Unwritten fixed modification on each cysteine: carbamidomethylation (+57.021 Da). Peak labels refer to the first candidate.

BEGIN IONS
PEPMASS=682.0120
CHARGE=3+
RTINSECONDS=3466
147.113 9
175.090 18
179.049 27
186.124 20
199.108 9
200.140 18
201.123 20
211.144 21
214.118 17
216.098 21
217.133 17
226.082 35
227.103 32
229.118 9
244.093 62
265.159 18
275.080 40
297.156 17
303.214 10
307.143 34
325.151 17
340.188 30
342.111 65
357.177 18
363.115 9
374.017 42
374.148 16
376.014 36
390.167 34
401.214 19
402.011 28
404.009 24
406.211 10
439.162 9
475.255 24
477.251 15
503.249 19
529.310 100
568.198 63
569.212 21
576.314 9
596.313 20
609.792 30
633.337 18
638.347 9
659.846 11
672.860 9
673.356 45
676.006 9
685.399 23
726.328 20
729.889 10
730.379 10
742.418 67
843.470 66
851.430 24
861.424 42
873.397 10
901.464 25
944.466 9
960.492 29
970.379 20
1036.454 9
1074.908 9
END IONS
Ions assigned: y1 = 147.113; int(GGV) = 214.118; a2 = 216.098; b2-18 = 226.082; b2 = 244.093; y4^2 = 265.159; y2 = 303.214; b3-18 = 325.151; int(NEL) = 357.177; y4 = 529.310; precursor-18^3 = 676.006; y6 = 685.399; y13^2 = 729.889; y7 = 742.418; y8 = 843.470; y15^2 = 851.430
Top hit: ENVNELKDCVTGGVPERK
Certainty: 99%
Runners-up: n/a
Molecular formula: C84H142N26O31S
Cleavages seen: 9 of 17
Organism: Nematostella vectensis
Stretches of unproven order: E1-N2, N4-E5, L6-V10, G13-V14, P15-E16

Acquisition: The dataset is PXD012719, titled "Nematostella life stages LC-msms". Taxon: Nematostella vectensis. For digestion, trypsin was used. The spectra come from Q Exactive, and fragmentation was by HCD.